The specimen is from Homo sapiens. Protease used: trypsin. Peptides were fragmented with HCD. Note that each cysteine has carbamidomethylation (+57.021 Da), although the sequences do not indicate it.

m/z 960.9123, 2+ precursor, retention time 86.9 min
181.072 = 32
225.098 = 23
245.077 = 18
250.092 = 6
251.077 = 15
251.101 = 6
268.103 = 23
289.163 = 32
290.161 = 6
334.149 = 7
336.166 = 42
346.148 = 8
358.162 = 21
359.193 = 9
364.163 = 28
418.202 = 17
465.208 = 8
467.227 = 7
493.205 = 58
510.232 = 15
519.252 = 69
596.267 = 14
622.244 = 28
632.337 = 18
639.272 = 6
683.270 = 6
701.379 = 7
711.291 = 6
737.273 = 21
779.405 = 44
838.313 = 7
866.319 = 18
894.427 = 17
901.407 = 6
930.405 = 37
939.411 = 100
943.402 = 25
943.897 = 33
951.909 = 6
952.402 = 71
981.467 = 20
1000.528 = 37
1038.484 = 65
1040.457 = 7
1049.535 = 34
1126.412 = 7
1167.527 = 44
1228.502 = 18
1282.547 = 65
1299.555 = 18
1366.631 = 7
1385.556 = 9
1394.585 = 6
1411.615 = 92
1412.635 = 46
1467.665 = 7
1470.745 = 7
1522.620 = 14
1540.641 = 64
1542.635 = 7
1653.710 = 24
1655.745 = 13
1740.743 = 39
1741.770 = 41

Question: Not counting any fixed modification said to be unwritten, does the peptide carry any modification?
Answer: Yes. Present: carbamylation on the N-terminus.

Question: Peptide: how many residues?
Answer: It has 16 residues.

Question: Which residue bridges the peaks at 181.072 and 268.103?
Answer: The residue matching the gap of 87.031 is serine (S), residue mass 87.032.

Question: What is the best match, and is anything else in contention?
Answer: (+43.01)-HSLEEDEGSDFITENR, confident

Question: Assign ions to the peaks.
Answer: 289.163 y2 +NR, 418.202 y3 +E, 519.252 y4 +T, 632.337 y5 +I, 779.405 y6 +F, 894.427 y7 +D, 981.467 y8 +S, 1038.484 y9 +G, 1167.527 y10 +E, 1282.547 y11 +D, 1411.615 y12 +E, 1540.641 y13 +E, 1653.710 y14 +L, 1740.743 y15 +S, 181.072 b1 +(+43.01)-H, 268.103 b2 +S, 510.232 b4 +LE, 639.272 b5 +E, 1394.585 y12-NH3, 1522.620 y13-H2O, 250.092 b2-H2O, 951.909 precursor-H2O++, 952.402 precursor-NH3++, 245.077 internal ED

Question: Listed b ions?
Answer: b1, b2, b4 and b5.

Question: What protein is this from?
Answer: Gamma-taxilin (TXLNG, Q9NUQ3), residues 78 to 93.

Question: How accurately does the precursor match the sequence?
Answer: The m/z calculates to 960.9139, so the error is -1.7 ppm.